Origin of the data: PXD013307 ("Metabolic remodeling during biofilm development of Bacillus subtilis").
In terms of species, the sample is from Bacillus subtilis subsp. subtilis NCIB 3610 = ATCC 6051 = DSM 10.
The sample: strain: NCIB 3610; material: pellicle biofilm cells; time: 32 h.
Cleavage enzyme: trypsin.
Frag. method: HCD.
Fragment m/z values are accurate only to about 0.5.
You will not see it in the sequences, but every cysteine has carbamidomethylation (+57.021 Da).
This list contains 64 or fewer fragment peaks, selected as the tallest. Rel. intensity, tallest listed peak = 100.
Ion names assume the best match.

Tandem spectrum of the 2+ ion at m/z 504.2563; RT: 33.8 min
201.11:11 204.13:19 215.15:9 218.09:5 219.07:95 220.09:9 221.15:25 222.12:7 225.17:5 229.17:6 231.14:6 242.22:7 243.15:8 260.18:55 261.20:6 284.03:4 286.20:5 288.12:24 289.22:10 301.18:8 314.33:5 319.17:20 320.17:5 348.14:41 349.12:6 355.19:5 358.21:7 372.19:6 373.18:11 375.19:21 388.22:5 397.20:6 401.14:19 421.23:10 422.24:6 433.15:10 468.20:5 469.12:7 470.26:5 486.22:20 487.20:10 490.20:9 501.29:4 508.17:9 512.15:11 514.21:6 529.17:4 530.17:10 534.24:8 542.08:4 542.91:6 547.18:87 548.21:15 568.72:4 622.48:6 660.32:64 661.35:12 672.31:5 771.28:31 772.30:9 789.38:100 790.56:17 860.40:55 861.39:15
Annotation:
- 260.18: y2
- 375.19: y3
- 490.20: y4
- 547.18: y5
- 660.32: y6
- 789.38: y7
- 860.40: y8
- 219.07: b2
- 348.14: b3
- 861.39: b8
- 242.22: y2-H2O
- 243.15: y2-NH3
- 358.21: y3-NH3
- 529.17: y5-H2O
- 530.17: y5-NH3
- 201.11: b2-H2O
- 548.21: y5 iso1
- 661.35: y6 iso1
- 790.56: y7 iso1
Sequence: FAEIGDDLK
How sure: near certain, 99%
Molecular formula: C45H70N10O16; Monoisotopic mass: 1006.4971 Da; Share of listed intensity explained: 61%; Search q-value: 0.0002; Source protein: Threonine--tRNA ligase 1 (thrS, P18255); Location: 151-159; Neutral mass: 1006.498 Da; Stretches of unproven order: none